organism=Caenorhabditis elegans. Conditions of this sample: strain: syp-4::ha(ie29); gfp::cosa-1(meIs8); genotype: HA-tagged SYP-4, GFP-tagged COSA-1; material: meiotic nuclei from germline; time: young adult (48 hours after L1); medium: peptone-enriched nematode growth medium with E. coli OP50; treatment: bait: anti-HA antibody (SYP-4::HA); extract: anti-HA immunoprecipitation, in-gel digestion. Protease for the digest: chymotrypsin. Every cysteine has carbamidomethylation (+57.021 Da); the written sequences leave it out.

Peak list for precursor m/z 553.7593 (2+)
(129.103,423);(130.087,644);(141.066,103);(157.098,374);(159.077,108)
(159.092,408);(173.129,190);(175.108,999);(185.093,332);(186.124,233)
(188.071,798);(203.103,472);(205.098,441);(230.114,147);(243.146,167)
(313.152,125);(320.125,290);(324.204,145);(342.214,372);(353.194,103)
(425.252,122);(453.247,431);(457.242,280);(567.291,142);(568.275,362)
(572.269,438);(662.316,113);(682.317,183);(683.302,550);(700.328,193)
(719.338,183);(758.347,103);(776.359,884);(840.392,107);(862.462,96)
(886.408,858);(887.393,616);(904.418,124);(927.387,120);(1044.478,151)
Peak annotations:
175.108  a2
776.359  y7
886.408  y8-H2O
887.393  y8-NH3
203.103  b2
205.098  y1
159.092  immonium W
342.214  int GGKV
185.093  b2-H2O
320.125  y2
186.124  int GK
719.338  y6
243.146  int GGK
230.114  int TQ
313.152  b3-H2O
904.418  y8
662.316  y5
758.347  y7-H2O
Proposed sequence: TTQGGKVDDW, 99%
PTMs: none; Calculated monoisotopic mass: 1105.5040 Da; Precursor error: +0.0 ppm; Explained intensity: 53%; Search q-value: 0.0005; Neutral mass: 1105.504 Da; Order taken from the database: K6-D8